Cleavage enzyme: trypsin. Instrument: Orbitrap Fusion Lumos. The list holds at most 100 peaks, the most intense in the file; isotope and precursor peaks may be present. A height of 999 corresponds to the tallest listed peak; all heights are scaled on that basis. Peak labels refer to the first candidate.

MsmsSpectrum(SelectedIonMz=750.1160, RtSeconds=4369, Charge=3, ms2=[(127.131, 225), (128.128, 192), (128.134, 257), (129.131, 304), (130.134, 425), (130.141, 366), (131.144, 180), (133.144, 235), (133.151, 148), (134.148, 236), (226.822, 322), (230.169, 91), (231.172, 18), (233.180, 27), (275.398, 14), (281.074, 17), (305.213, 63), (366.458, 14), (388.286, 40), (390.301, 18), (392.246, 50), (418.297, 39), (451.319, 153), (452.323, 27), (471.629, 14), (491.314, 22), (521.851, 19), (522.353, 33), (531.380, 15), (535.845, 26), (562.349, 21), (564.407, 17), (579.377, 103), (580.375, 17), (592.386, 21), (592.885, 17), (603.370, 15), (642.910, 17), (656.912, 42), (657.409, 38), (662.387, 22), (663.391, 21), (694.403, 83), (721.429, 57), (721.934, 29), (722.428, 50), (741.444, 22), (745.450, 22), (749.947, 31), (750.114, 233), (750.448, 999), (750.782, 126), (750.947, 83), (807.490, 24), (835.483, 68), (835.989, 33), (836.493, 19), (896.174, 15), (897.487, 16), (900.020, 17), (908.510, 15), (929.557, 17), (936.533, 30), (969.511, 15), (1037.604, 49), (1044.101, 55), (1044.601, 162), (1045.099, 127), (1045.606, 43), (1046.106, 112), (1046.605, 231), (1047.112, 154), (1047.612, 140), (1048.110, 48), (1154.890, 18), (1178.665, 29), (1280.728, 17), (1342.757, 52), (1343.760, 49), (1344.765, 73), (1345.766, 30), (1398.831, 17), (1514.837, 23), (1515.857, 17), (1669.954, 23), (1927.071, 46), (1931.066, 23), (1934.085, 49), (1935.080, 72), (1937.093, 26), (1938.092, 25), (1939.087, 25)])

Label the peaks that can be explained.
tag reporter 127.13
tag reporter 128.13
tag reporter 128.13
tag reporter 129.13
tag reporter 130.13
tag reporter 130.14
tag reporter 131.14
tag reporter 133.14
tag reporter 133.15
tag reporter 134.15
whole tag 305.21
b1 392.25
y1 451.32
y1 iso1 452.32
b2 491.31
b4 2+ 535.85
y2-NH3 562.35
y2 579.38
y2 iso1 580.38
b5 2+ 592.39
b5 2+ iso1 592.89
b6 2+ 656.91
b6 2+ iso1 657.41
y3 694.40
b7 2+ 721.43
b7 2+ iso1 721.93
p 3+ 750.11
y4 807.49
b9 2+ 835.48
b9 2+ iso1 835.99
b9 2+ iso2 836.49
y5 936.53
y7 1178.67
b9 1669.95

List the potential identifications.
(+304.21)-SVFK(+304.21)LEEIDQK(+304.21)
Confidence: confident
Other candidates: none

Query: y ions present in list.
y1, y2, y3, y4, y5 and y7.

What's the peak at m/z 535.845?
The peak at m/z 535.845 is assigned to b4 2+, which represents the first 4 residues (SVFK), charge 2+.